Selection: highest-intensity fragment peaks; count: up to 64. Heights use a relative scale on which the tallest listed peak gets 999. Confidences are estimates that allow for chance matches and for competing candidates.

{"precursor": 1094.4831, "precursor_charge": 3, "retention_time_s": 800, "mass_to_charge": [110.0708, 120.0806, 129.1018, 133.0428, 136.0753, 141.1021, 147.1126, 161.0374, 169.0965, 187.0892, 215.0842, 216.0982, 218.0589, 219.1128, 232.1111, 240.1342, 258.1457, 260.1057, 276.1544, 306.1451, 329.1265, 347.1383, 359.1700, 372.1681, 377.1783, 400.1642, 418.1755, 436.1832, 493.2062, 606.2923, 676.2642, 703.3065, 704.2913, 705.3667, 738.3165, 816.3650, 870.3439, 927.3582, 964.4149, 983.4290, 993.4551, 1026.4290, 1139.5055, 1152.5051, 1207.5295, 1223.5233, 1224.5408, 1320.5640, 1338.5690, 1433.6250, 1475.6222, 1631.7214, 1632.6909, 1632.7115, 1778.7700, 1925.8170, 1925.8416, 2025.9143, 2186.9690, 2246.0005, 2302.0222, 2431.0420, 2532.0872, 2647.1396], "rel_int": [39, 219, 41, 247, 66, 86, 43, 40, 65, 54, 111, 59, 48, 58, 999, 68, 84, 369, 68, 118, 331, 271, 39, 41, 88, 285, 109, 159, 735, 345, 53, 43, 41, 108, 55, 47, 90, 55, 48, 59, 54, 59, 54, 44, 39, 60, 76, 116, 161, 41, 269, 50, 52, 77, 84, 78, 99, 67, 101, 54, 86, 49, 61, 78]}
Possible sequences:
  C[Carbamidomethyl]VSAFANTEGGYVFFGVHDETC[Carbamidomethyl]QVIGC[Carbamidomethyl]EK (99%)
Cleavages seen: 19 of 28; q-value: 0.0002; Order not shown by the fragments: C1-V2, F5-N7, G10-V13, G16-V17, E20-T21, C22-Q23
Ions assigned: 147.1126 -> y_1 | 276.1544 -> y_2 | 436.1832 -> y_3 | 493.2062 -> y_4 | 606.2923 -> y_5 | 705.3667 -> y_6 | 993.4551 -> y_8 | 1223.5233 -> y_10 | 1338.5690 -> y_11 | 1475.6222 -> y_12 | 738.3165 -> y_12++ | 1631.7214 -> y_14 | 816.3650 -> y_14++ | 1778.7700 -> y_15 | 1925.8416 -> y_16 | 2302.0222 -> y_20 | 2431.0420 -> y_21 | 2532.0872 -> y_22 | 260.1057 -> b_2 | 347.1383 -> b_3 | 418.1755 -> b_4 | 129.1018 -> y_1-H2O | 258.1457 -> y_2-H2O | 1320.5640 -> y_11-H2O | 1207.5295 -> y_21-NH3++ | 329.1265 -> b_3-H2O | 400.1642 -> b_4-H2O | 1632.7115 -> b_15-H2O | 133.0428 -> a_1 | 232.1111 -> a_2 | 216.0982 -> internal NT | 218.0589 -> internal GC[Carbamidomethyl] | 219.1128 -> internal AF | 306.1451 -> internal SAF | 377.1783 -> internal SAFA | 110.0708 -> immonium H | 120.0806 -> immonium F | 136.0753 -> immonium Y

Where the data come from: The sample: material: cells. The protein sample was treated with trypsin for digestion. The instrument used was Orbitrap Fusion Lumos.